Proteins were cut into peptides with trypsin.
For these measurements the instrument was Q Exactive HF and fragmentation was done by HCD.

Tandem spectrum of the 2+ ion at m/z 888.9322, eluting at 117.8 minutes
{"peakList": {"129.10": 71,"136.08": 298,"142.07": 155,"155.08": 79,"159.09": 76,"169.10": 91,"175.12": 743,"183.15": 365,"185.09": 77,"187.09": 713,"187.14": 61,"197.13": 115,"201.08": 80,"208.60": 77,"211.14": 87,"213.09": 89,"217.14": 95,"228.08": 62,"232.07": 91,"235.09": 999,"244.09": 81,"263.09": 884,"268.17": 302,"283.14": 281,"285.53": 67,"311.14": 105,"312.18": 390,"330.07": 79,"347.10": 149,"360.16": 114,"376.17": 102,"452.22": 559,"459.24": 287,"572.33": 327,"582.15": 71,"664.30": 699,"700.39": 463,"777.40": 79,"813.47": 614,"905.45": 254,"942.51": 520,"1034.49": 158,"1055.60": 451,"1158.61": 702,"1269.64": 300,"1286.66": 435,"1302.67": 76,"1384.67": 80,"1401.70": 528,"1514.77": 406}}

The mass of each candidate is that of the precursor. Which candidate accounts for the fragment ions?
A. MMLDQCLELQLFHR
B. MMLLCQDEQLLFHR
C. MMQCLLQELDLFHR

The answer is A, MMLDQCLELQLFHR.

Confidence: 0.99
Identified fragments: 175.12: y1 | 232.07: internal-QC | 235.09: a2 | 244.09: internal-DQ | 263.09: b2 | 312.18: y2 | 347.10: internal-DQC | 360.16: internal-MLD | 376.17: b3 | 459.24: y3 | 572.33: y4 | 700.39: y5 | 813.47: y6 | 942.51: y7 | 1055.60: y8 | 1158.61: y9 | 1269.64: y10-NH3 | 1286.66: y10 | 1384.67: y11-NH3 | 1401.70: y11 | 1514.77: y12